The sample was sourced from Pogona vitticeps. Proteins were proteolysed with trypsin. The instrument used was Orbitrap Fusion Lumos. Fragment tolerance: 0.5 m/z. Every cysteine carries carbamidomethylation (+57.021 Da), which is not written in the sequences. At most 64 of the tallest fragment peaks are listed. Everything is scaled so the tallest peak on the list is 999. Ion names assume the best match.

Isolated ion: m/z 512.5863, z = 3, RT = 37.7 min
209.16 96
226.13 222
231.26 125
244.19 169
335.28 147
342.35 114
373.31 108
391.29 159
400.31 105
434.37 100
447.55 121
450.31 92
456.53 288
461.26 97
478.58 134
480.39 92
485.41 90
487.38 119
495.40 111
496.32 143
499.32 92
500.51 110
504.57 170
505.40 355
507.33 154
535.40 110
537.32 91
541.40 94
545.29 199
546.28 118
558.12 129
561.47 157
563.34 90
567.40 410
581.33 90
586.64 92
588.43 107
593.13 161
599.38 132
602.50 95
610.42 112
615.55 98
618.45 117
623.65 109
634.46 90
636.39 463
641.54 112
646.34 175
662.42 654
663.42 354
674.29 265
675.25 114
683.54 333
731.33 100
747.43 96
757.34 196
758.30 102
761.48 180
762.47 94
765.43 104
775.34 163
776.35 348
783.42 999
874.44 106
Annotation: {"y2": 244.19, "b3": 373.31, "y3": 400.31, "y8 2+": 496.32, "b5": 545.29, "y5": 662.42, "y5 iso1": 663.42, "b6": 674.29, "b6 iso1": 675.25, "b7-H2O": 757.34, "b7-H2O iso1": 758.30, "y6": 761.48, "y6 iso1": 762.47, "b7": 775.34, "b8": 874.44}
Peptide matches:
- DRTGDETVFDRPK: secure, 99%
Explained intensity: 27% | Cleavages seen: 7 of 12 | Protein: Musculoskeletal embryonic nuclear protein 1 (LOC110080623, A0ABM5FKC3) | Protein positions: 375-387